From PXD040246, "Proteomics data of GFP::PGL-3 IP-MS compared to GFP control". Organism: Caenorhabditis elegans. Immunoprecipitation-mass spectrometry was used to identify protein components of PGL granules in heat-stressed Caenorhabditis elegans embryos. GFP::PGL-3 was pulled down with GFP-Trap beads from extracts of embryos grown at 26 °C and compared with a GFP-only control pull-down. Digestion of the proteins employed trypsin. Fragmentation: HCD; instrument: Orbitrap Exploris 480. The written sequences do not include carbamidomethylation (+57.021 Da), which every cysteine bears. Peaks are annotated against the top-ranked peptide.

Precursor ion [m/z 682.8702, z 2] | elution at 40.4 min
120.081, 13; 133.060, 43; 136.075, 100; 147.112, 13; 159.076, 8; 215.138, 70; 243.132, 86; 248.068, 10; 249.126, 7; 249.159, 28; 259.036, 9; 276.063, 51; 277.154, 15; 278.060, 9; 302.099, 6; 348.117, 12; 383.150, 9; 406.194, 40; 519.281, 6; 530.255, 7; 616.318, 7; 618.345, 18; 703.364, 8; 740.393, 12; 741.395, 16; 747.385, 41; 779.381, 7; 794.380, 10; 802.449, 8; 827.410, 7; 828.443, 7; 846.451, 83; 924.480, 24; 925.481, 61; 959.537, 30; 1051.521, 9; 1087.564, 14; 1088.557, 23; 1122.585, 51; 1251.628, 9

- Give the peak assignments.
  147.112 (y1) | 846.451 (y7) | 959.537 (y8) | 1122.585 (y9) | 1251.628 (y10) | 243.132 (b2) | 406.194 (b3) | 519.281 (b4) | 618.345 (b5) | 747.385 (b6) | 828.443 (y7-H2O) | 215.138 (a2) | 249.159 (YI-CO internal) | 277.154 (YI internal) | 136.075 (imm Y)

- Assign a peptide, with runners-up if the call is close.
  - LEYIVETEQLK [99%]

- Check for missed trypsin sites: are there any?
  Zero missed sites.

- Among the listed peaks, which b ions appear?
  b2, b3, b4, b5 and b6.

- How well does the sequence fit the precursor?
  m/z calculated: 682.8690. Resulting error: +1.7 ppm.

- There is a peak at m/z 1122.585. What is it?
  Ion: y9. m/z: 1122.585. Corresponds to the last 9 residues (YIVETEQLK), charge 1+.